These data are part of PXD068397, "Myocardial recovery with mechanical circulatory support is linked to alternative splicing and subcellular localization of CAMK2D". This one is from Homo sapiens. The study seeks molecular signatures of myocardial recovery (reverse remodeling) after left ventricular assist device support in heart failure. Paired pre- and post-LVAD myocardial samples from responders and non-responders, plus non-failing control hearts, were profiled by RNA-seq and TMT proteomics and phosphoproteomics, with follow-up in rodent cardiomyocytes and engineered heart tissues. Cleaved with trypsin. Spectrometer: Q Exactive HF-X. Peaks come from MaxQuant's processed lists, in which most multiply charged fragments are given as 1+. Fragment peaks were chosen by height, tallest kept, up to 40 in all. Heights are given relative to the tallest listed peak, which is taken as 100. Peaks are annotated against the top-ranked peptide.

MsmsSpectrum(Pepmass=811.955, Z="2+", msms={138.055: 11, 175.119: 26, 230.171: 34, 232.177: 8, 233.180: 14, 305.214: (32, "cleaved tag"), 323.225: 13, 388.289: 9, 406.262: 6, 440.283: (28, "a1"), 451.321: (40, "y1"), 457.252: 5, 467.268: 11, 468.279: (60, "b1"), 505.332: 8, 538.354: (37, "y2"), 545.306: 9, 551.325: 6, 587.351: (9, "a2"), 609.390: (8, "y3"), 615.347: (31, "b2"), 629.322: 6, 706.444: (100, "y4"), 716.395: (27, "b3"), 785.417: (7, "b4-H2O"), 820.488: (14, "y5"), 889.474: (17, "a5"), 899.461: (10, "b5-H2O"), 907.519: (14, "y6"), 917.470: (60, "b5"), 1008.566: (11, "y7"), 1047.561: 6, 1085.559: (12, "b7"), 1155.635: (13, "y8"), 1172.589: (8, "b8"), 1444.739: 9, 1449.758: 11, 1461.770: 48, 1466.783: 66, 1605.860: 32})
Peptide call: (tmtpro)-YFTSNPASK(tmtpro)
Posterior probability: 99%
Mods: a TMTpro tag on the N-terminus and a TMTpro tag on K9
Theoretical neutral mass: 1621.8961 Da
Share of listed intensity explained: 61%
Cleavages seen: 8 of 8
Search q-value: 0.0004
Taxon: Homo sapiens
Residues whose order the peaks leave open: none